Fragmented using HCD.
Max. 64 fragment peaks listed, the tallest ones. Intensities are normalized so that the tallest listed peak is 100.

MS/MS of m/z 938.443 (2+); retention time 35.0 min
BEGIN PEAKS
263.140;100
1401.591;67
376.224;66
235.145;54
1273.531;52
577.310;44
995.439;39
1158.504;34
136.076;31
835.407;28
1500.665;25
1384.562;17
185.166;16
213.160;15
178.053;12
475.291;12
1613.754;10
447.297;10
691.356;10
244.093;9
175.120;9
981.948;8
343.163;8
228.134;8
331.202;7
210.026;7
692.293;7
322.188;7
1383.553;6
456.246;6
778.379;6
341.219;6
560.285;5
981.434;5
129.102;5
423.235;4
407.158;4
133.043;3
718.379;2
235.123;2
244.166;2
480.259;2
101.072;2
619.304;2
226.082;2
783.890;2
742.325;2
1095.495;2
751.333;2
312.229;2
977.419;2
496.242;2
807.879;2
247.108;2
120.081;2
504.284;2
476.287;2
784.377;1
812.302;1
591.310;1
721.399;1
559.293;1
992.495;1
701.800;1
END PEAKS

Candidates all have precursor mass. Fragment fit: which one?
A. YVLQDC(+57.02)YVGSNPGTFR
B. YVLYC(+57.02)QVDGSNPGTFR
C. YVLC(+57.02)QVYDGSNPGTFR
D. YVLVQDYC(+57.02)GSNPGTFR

Pick D, YVLVQDYC(+57.02)GSNPGTFR.

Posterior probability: 0.99
Ion assignments: 263.140: b2, 1401.591: y12, 376.224: b3, 235.145: a2, 1273.531: y11, 577.310: y5, 995.439: y9, 1158.504: y10, 136.076: Imm-Y, 835.407: y8, 1500.665: y13, 1384.562: y12-NH3, 185.166: internal-VL-CO, 213.160: internal-VL, 475.291: b4, 1613.754: y14, 447.297: a4, 691.356: y6, 244.093: internal-QD, 175.120: y1, 343.163: internal-VQD, 228.134: internal-VQ, 692.293: y12-H2O^2+, 322.188: y2, 456.246: internal-LVQD, 778.379: y7, 341.219: internal-LVQ, 560.285: y5-NH3, 423.235: y3, 407.158: internal-QDY, 133.043: Imm-C(cam), 718.379: b6, 480.259: y4, 101.072: Imm-Q, 742.325: y13-NH3^2+, 312.229: internal-VLV, 120.081: Imm-F